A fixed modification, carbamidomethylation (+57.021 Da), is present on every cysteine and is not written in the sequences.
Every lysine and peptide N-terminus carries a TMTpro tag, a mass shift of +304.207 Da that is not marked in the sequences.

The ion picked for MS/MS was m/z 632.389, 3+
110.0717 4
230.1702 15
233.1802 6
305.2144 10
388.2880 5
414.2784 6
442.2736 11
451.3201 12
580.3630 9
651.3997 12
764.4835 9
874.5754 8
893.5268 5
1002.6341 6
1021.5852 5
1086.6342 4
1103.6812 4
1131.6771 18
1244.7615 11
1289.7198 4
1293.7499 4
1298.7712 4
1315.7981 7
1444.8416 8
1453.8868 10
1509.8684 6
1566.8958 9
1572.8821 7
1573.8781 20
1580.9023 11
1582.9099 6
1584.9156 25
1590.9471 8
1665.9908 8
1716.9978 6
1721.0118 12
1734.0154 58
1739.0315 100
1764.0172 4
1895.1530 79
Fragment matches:
110.0717: immonium H
305.2144: whole tag
414.2784: a1
442.2736: b1
451.3201: y1
580.3630: y2
651.3997: y3
764.4835: y4
874.5754: b2
893.5268: y5
1002.6341: b3
1021.5852: y6
1103.6812: a4
1131.6771: b4
1244.7615: b5
1298.7712: b6-NH3
1315.7981: b6
1444.8416: b7
1453.8868: y7
1895.1530: prec
Top hit: HKQELAEK [0.99]
Modified residues: only the fixed ones
Chemical formula: C66[13C]21H146N16[15N]6O23
Share of listed intensity explained: 43%
Bond coverage: 7 of 7
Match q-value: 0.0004
Order not shown by the fragments: none

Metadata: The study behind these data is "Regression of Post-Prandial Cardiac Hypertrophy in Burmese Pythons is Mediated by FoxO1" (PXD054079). Sampled organism(s): Python bivittatus. The sample: material: heart ventricle tissue; mixed: pooled feeding timepoints (TMT multiplex). Protease used: trypsin. The spectra were recorded on Q Exactive HF-X. The software merged each recognised isotope cluster into one peak at charge 1.